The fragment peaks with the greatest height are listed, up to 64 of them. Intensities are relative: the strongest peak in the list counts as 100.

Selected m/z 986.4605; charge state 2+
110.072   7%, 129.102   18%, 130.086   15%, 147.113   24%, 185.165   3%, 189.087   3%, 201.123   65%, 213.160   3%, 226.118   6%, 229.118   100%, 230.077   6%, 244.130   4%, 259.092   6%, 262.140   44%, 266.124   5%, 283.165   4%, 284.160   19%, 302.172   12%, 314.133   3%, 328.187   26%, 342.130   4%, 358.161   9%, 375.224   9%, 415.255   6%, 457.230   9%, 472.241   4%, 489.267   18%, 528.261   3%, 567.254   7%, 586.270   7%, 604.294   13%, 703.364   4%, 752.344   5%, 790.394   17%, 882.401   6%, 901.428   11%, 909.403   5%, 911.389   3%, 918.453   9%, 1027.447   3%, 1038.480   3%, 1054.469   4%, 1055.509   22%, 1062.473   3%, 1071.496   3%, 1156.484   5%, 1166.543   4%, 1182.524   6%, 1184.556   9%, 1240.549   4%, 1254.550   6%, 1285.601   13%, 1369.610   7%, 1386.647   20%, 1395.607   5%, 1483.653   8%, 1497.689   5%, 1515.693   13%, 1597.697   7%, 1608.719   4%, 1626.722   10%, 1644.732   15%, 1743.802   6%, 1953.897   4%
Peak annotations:
| m/z | ion |
|---|---|
| 110.072 | Imm-H |
| 129.102 | y1-H2O |
| 130.086 | y1-NH3 |
| 147.113 | y1 |
| 185.165 | int(LV-CO) |
| 201.123 | a2 |
| 213.160 | int(LV) |
| 229.118 | b2 |
| 230.077 | int(DN) |
| 244.130 | y2-H2O |
| 259.092 | int(EE) |
| 262.140 | y2 |
| 266.124 | int(HQ) |
| 328.187 | b3 |
| 358.161 | int(VEE) |
| 375.224 | y3 |
| 457.230 | b4 |
| 472.241 | y4-NH3 |
| 489.267 | y4 |
| 528.261 | y9 2+ |
| 586.270 | b5 |
| 604.294 | y5 |
| 703.364 | y6 |
| 790.394 | y7 |
| 901.428 | y8-NH3 |
| 918.453 | y8 |
| 1038.480 | y9-NH3 |
| 1054.469 | b9 |
| 1055.509 | y9 |
| 1166.543 | y10-H2O |
| 1182.524 | b10 |
| 1184.556 | y10 |
| 1285.601 | y11 |
| 1386.647 | y12 |
| 1483.653 | b13 |
| 1497.689 | y13-H2O |
| 1515.693 | y13 |
| 1597.697 | b14 |
| 1626.722 | y14-H2O |
| 1644.732 | y14 |
| 1743.802 | y15 |
Hits:
#1 DLVEETTEHQSVDNIDK: 0.99
Chemical formula: C81H130N22O35

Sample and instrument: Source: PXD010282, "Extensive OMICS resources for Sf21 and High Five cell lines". The study covers Spodoptera frugiperda and Trichoplusia ni. Sample conditions: strain: Sf21; material: cells; extract: tryptic peptides, high pH reversed-phase prefractionated; method: MaxQuant Andromeda peak list, HCD FTMS. Proteins were digested with trypsin. These are deconvoluted peaks, so an ion of higher charge, the precursor included, can appear at its 1+ m/z.